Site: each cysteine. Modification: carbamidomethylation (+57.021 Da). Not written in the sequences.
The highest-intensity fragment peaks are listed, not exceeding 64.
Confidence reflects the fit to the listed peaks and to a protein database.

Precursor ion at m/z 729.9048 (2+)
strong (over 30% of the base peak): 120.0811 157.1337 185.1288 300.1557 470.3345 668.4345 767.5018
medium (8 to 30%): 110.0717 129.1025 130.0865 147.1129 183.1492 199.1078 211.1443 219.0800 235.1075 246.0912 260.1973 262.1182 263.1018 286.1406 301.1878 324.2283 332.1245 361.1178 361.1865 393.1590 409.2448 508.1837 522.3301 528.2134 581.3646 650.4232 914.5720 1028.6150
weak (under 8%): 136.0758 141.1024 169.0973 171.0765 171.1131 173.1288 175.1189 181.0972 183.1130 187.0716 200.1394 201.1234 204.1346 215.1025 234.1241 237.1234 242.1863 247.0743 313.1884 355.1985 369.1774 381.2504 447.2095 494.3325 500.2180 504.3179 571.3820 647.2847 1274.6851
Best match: LADMNFVPTPLLK, confident
Calculated mass: 1457.7952 Da; Error: -0.1 ppm; Matched intensity: 79%; Cleavages seen: 10 of 12; Order not shown by the fragments: L1-A2, P10-L11
Fragment assignments: 120.0811 = immonium F, 129.1025 = y1-18, 130.0865 = y1-17, 147.1129 = y1, 157.1337 = a2, 171.1131 = int(PT-28), 181.0972 = int(PT-18), 183.1492 = int(PL-28), 185.1288 = b2, 187.0716 = int(AD), 199.1078 = int(PT), 211.1443 = int(PL), 219.0800 = int(DM-28), 234.1241 = int(NF-28), 242.1863 = y2-18, 246.0912 = int(MN), 247.0743 = int(DM), 260.1973 = y2, 262.1182 = int(NF), 300.1557 = b3, 324.2283 = int(PLL), 361.1178 = int(DMN), 361.1865 = int(NFV), 393.1590 = int(MNF), 409.2448 = int(PTPL), 470.3345 = y4, 508.1837 = int(DMNF), 522.3301 = int(PTPLL), 528.2134 = b5-17, 571.3820 = y5, 650.4232 = y6-18, 668.4345 = y6, 767.5018 = y7, 914.5720 = y8, 1028.6150 = y9, 1274.6851 = y11

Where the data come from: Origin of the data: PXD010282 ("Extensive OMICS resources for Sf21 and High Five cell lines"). Species listed for the study: Spodoptera frugiperda and Trichoplusia ni. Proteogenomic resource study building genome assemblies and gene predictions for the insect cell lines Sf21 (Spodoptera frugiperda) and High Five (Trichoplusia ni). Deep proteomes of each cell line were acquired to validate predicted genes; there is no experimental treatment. Recorded for this sample: strain: Sf21; material: cells; extract: tryptic peptides, high pH reversed-phase prefractionated; method: MaxQuant Andromeda peak list, HCD FTMS. Enzyme used for proteolysis: trypsin. Processing: isotope clusters collapsed and converted to charge 1; other peaks left as measured.